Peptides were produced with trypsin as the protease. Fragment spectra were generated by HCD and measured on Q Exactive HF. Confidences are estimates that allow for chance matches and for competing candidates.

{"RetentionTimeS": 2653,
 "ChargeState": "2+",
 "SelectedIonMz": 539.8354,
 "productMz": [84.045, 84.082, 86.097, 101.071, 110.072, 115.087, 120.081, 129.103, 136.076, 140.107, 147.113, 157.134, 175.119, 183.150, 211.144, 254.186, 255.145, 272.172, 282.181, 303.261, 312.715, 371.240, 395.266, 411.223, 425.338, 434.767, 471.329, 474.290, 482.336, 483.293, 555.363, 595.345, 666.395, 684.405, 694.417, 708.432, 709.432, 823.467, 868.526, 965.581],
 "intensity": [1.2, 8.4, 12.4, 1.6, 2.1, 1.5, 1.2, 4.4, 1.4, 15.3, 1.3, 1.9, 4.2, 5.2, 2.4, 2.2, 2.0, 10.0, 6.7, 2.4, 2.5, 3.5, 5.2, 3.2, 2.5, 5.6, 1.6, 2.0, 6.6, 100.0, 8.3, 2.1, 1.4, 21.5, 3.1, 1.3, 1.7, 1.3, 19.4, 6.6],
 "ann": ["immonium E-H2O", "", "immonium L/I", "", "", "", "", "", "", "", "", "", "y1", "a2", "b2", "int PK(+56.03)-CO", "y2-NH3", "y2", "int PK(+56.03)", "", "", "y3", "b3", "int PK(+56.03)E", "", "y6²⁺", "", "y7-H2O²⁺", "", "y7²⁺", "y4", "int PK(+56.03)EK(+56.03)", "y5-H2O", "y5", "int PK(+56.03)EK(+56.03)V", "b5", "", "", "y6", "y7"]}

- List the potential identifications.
  LPK(+56.03)EK(+56.03)VPR
Estimated probability: 0.90

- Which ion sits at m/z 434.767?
  m/z 434.767 is labelled y6²⁺, which refers to the last 6 residues (KEKVPR), charge 2+.

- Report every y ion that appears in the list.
  y1, y2, y3, y4, y5, y6 and y7.